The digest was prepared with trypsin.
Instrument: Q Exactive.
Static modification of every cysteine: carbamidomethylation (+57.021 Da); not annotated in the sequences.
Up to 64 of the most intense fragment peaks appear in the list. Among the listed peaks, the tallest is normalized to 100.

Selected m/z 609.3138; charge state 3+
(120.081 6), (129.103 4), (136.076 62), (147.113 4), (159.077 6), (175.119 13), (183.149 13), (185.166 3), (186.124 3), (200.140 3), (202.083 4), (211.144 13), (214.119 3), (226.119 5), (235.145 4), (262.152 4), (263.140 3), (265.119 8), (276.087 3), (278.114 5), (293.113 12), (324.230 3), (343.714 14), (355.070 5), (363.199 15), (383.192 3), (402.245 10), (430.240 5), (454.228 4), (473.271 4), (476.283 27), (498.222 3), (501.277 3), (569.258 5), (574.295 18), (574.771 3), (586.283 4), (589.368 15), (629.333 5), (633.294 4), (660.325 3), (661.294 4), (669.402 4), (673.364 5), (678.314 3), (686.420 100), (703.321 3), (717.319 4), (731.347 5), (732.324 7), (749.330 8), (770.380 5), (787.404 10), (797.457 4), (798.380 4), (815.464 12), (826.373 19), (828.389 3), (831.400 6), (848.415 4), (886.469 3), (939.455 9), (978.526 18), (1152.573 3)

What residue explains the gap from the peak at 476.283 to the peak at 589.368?
Taking the difference yields 113.085, in agreement with leucine or isoleucine (L/I), residue mass 113.084.

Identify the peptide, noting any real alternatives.
1. YNSELAAVYEPLLTSR (confidence 99%)

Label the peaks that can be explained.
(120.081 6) unassigned, (129.103 4) unassigned, (136.076 62) imm Y, (147.113 4) unassigned, (159.077 6) unassigned, (175.119 13) y1, (183.149 13) PL-CO internal, (185.166 3) unassigned, (186.124 3) unassigned, (200.140 3) unassigned, (202.083 4) NS internal, (211.144 13) PL internal, (214.119 3) unassigned, (226.119 5) unassigned, (235.145 4) VY-CO internal, (262.152 4) y2, (263.140 3) VY internal, (265.119 8) YE-CO internal, (276.087 3) unassigned, (278.114 5) b2, (293.113 12) YE internal, (324.230 3) PLL internal, (343.714 14) y6²⁺, (355.070 5) unassigned, (363.199 15) y3, (383.192 3) unassigned, (402.245 10) unassigned, (430.240 5) unassigned, (454.228 4) unassigned, (473.271 4) unassigned, (476.283 27) y4, (498.222 3) unassigned, (501.277 3) unassigned, (569.258 5) unassigned, (574.295 18) unassigned, (574.771 3) unassigned, (586.283 4) unassigned, (589.368 15) y5, (629.333 5) unassigned, (633.294 4) unassigned, (660.325 3) unassigned, (661.294 4) unassigned, (669.402 4) unassigned, (673.364 5) unassigned, (678.314 3) b6, (686.420 100) y6, (703.321 3) unassigned, (717.319 4) unassigned, (731.347 5) unassigned, (732.324 7) b7-NH3, (749.330 8) unassigned, (770.380 5) unassigned, (787.404 10) unassigned, (797.457 4) y7-H2O, (798.380 4) unassigned, (815.464 12) y7, (826.373 19) unassigned, (828.389 3) unassigned, (831.400 6) unassigned, (848.415 4) b8, (886.469 3) unassigned, (939.455 9) unassigned, (978.526 18) y8, (1152.573 3) unassigned

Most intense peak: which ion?
The ion y6 accounts for m/z 686.420: the last 6 residues (PLLTSR), charge 1+.

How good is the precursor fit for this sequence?
Calculated m/z 609.3159 implies an error of -3.4 ppm.